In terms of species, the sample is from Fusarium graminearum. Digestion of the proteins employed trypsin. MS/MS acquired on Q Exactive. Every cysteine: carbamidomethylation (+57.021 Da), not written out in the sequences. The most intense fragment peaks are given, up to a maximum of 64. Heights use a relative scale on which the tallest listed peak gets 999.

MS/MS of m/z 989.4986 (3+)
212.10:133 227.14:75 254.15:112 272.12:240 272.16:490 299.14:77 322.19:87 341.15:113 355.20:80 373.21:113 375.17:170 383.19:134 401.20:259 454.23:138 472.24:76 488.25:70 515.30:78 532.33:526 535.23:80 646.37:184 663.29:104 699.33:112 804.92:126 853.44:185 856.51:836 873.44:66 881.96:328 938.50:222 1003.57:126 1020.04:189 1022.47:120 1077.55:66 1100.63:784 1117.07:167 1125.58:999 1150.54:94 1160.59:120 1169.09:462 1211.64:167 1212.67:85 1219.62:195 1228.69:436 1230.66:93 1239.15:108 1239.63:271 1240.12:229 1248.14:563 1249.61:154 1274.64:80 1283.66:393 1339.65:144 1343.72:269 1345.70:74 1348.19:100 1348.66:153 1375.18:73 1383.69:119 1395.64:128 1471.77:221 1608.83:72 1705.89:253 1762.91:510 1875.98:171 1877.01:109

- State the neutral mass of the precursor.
  Take the m/z, subtract 1.00728, multiply what remains by 3, and you get 2965.474 Da.

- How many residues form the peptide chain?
  Peptide length = 27 residues.

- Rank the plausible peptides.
  * SLAEAGTSPNYLGPHQDQPFPLNPLFR (prob. 0.99)

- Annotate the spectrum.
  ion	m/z
internal PN	212.10
b3-H2O	254.15
internal AEA	272.12
b3	272.16
internal SPN	299.14
y2	322.19
internal DQP	341.15
a4	373.21
internal PNY	375.17
b4-H2O	383.19
b4	401.20
b5-H2O	454.23
b5	472.24
y4-NH3	515.30
y4	532.33
y5	646.37
b8-H2O	699.33
y13^2	804.92
y14^2	853.44
y7	856.51
y15-NH3^2	873.44
y15^2	881.96
y16^2	938.50
y8	1003.57
y17^2	1020.04
y9	1100.63
y19-NH3^2	1117.07
y19^2	1125.58
y20-NH3^2	1160.59
y20^2	1169.09
y21^2	1219.62
y10	1228.69
y22-NH3^2	1239.63
y22^2	1248.14
y23-H2O^2	1274.64
y23^2	1283.66
y24-NH3^2	1339.65
y11	1343.72
y25-NH3^2	1375.18
y25^2	1383.69
y12	1471.77
y13	1608.83
y14	1705.89
y15	1762.91
y16	1875.98